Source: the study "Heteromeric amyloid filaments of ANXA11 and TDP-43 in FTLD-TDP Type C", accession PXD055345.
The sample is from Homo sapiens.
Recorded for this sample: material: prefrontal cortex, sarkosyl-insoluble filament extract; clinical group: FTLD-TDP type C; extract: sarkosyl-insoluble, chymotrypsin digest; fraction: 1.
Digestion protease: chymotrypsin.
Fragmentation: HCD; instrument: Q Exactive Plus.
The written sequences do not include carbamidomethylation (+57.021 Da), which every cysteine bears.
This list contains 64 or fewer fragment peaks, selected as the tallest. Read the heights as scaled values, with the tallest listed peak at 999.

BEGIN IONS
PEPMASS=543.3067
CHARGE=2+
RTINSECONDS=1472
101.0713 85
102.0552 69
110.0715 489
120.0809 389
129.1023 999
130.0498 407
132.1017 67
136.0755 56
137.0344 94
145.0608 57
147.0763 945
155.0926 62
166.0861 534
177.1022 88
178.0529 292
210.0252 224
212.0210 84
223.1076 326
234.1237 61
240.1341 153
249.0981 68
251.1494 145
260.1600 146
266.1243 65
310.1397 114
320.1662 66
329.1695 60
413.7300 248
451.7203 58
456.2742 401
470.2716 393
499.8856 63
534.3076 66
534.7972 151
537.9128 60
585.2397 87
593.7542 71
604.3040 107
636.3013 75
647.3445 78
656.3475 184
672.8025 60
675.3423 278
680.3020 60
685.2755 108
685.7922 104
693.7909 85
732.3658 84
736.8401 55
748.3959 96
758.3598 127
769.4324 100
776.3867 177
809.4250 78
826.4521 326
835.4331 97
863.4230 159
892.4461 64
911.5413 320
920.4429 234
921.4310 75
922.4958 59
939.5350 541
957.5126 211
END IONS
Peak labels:
ion	m/z
y1 +Q	147.0763
y2 +L	260.1600
y9	957.5126
b6	656.3475
b7 +L	769.4324
b8 +G	826.4521
b8 2+	413.7300
b9 +L	939.5350
b9 2+	470.2716
y1-NH3	130.0498
b6-NH3 2+	320.1662
b8-NH3	809.4250
a9	911.5413
precursor-NH3 2+	534.7972
imm Q	101.0713
Candidates:
1. KGQRADLGLQ, 99%
Calculated monoisotopic mass: 1084.5989 Da; Error: -0.1 ppm; Matched intensity: 36%; Backbone bonds with an ion: 5 of 9; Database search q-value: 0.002; Measured neutral mass: 1084.599 Da; Cleavage: one end was not made by the enzyme; Residues whose order the peaks leave open: G2-D6